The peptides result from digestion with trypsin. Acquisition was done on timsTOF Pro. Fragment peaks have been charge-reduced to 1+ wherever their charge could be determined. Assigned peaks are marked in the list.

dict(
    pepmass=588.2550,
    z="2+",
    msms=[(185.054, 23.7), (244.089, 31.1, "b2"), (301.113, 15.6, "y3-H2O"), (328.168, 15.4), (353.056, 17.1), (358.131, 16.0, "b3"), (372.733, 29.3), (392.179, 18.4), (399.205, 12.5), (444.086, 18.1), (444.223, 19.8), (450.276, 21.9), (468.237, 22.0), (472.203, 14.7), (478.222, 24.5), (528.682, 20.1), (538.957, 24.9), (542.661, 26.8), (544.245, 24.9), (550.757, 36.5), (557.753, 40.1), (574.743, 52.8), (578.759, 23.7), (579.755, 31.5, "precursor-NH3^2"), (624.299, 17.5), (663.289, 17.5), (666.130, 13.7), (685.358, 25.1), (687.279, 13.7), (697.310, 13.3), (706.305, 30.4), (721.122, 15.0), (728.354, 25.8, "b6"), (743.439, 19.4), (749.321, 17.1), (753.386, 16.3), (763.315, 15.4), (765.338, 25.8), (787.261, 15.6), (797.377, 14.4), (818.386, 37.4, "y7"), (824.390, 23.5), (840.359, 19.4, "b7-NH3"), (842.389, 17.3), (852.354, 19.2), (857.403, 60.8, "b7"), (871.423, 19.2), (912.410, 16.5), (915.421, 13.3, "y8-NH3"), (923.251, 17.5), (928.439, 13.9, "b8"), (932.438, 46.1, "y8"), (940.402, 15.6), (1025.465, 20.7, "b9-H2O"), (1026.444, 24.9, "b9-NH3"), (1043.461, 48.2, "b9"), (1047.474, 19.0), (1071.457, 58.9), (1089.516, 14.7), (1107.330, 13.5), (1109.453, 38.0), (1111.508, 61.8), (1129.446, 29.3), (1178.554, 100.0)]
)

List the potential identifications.
NENLKEEADN
Est. probability: 0.90
Alternatives: none found

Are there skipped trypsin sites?
1, on the C-terminal side of K5.